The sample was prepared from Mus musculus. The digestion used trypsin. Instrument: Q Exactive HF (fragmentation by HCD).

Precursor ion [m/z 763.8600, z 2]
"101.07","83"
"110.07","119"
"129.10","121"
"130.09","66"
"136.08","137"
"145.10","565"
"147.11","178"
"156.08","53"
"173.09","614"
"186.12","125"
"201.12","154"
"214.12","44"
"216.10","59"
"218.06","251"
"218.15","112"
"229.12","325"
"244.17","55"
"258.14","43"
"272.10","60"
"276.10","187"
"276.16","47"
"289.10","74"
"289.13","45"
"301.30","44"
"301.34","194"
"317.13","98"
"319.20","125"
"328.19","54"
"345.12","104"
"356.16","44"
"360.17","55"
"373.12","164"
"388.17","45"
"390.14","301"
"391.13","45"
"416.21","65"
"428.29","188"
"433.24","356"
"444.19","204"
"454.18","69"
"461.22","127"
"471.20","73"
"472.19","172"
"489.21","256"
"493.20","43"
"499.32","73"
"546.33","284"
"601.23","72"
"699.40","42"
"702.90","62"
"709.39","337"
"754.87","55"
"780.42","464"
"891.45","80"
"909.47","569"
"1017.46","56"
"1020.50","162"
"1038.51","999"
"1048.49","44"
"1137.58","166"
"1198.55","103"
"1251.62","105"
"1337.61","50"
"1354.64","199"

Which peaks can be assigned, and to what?
129.10 -> y1-18; 130.09 -> y1-17; 136.08 -> immonium Y; 145.10 -> a2; 147.11 -> y1; 173.09 -> b2; 186.12 -> NV-28 internal; 201.12 -> y2-17; 214.12 -> NV internal; 216.10 -> NT internal; 218.06 -> CN internal; 218.15 -> y2; 229.12 -> VE internal; 276.10 -> b3; 289.10 -> ACN internal; 317.13 -> CNV internal; 319.20 -> y3; 373.12 -> b4-17; 388.17 -> ACNV internal; 390.14 -> b4; 416.21 -> y4-17; 433.24 -> y4; 461.22 -> a5; 471.20 -> b5-18; 472.19 -> b5-17; 489.21 -> b5; 493.20 -> EEAY internal; 546.33 -> y5; 601.23 -> b6-17; 709.39 -> y6; 780.42 -> y7; 891.45 -> y8-18; 909.47 -> y8; 1020.50 -> y9-18; 1038.51 -> y9; 1137.58 -> y10; 1251.62 -> y11; 1337.61 -> y12-17; 1354.64 -> y12

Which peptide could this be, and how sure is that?
TACNVEEAYINTAK (99%)

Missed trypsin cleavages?
Zero missed sites.

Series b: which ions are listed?
b2, b3, b4 and b5.